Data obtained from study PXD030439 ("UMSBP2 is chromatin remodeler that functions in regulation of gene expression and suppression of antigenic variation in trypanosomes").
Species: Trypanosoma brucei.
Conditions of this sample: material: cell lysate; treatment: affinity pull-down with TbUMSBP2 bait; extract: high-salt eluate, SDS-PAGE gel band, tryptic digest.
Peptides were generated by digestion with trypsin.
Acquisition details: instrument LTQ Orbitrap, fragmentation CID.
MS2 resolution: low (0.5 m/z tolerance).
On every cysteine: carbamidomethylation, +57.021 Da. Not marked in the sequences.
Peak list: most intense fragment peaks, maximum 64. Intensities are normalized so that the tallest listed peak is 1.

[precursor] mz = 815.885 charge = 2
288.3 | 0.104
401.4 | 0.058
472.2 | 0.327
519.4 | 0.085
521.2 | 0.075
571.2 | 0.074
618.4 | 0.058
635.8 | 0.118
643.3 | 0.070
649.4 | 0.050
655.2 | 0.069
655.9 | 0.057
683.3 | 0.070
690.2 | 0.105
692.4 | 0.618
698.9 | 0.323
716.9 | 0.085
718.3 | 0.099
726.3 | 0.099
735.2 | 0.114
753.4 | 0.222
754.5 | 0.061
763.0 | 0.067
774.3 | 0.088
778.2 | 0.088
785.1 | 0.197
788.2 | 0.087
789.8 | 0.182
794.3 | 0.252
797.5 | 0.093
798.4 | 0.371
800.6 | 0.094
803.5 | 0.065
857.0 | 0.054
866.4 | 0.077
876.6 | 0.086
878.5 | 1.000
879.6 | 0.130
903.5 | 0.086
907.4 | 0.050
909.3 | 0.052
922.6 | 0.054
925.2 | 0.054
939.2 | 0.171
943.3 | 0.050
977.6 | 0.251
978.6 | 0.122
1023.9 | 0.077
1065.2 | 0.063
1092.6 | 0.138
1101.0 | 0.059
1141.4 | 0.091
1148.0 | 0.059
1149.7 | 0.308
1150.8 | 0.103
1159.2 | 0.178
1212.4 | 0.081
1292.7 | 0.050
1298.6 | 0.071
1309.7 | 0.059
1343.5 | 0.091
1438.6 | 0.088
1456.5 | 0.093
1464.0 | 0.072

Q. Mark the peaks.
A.
288.3: y2+
401.4: y3+
472.2: y4+
521.2: b5-H2O+
618.4: y5-NH3+
692.4: y6+
698.9: y13++
753.4: b7+
754.5: b7+ iso1
803.5: y7-H2O+
878.5: y8+
879.6: y8+ iso1
977.6: y9+
978.6: y9+ iso1
1092.6: y10+
1141.4: b11-H2O+
1149.7: y11+
1150.8: y11+ iso1
1292.7: y12-NH3+
1309.7: y12+
1343.5: b13+

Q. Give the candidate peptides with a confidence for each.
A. FSSCGDVGEGYALLR
Confidence: confident
Close rivals: none in contention

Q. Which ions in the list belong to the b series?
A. b7 and b13.